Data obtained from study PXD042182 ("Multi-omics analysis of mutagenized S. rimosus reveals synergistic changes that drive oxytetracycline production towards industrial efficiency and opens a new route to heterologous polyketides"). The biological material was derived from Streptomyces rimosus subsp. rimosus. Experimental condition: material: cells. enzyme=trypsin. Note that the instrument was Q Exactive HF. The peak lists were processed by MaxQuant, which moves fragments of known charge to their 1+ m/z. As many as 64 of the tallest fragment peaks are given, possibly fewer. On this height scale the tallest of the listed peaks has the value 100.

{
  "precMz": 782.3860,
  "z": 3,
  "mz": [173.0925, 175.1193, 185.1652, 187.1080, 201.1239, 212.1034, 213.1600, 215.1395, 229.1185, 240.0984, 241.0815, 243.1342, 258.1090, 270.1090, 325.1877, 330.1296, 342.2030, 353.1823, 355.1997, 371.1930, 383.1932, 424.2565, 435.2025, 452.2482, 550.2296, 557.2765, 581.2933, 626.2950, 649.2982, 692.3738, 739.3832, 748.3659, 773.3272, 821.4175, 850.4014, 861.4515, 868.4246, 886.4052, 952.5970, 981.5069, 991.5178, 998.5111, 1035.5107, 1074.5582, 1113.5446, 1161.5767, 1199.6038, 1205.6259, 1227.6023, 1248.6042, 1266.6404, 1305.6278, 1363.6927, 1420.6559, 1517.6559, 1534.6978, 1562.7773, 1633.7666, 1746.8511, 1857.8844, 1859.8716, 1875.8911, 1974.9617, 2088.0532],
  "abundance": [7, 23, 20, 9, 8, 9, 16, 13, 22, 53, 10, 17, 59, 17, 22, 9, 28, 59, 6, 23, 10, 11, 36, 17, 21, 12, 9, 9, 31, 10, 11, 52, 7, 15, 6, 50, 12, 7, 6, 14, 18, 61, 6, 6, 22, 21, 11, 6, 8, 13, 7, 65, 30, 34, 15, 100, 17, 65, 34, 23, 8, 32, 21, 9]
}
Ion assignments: 175.1193 y(1) +R; 435.2025 y(3) +ME; 550.2296 y(4) +D; 649.2982 y(5) +V; 748.3659 y(6) +V; 861.4515 y(7) +L; 998.5111 y(8) +H; 1161.5767 y(9) +Y; 581.2933 y(9)++; 1248.6042 y(10) +S; 1305.6278 y(11) +G; 1420.6559 y(12) +D; 1534.6978 y(13) +N; 1633.7666 y(14) +V; 1746.8511 y(15) +L; 1875.8911 y(16) +E; 1974.9617 y(17) +V; 2088.0532 y(18) +L; 258.1090 b(2) +EQ; 371.1930 b(3) +L; 1857.8844 y(16)-H2O; 240.0984 b(2)-H2O; 241.0815 b(2)-NH3; 353.1823 b(3)-H2O; 452.2482 b(4)-H2O; 185.1652 int. LV-CO; 201.1239 int. VE-CO; 213.1600 int. LV; 215.1395 int. EL-CO; 229.1185 int. VE; 243.1342 int. EL; 342.2030 int. LVE
Plausible peptides: {"EQLVELVNDGSYHLVVDMER": 0.99}
Modifications: none
Monoisotopic mass: 2344.1369 Da
Matched intensity: 74%
Cleavages seen: 17 of 19
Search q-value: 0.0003
Protein: Anti-sigma factor antagonist (rsbV5, A0ABY3Z156)
Protein's organism: Streptomyces rimosus
Neutral mass: 2344.136 Da